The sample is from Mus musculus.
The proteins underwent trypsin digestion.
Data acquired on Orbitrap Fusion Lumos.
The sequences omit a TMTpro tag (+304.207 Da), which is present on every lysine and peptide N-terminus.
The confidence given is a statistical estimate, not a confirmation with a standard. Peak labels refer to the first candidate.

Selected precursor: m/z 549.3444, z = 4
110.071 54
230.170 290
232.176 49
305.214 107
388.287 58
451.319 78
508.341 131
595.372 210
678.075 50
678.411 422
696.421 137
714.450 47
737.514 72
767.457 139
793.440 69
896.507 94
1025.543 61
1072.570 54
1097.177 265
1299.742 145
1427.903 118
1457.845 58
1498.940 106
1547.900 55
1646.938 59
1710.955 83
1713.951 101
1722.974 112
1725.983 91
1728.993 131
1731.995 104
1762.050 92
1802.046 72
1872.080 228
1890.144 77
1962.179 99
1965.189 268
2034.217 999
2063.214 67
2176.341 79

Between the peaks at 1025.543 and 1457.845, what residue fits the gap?
gap=432.302; residue=lysine (K) with a TMTpro tag; residue mass=432.302

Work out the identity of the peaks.
- y4-H2O+, 678.411
- y3+, 595.372
- y5+, 767.457
- y4+, 696.421
- y2+, 508.341
- b4+, 1427.903
- tag ion, 305.214
- b5+, 1498.940
- y6+, 896.507
- y1+, 451.319
- b1+, 737.514
- y7+, 1025.543
- y8+, 1457.845
- b4++, 714.450

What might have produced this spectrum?
KKEEATSGK
Assignment confidence: 99%
Alternative assignments: -

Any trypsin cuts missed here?
2, C-terminal to K1 and K2.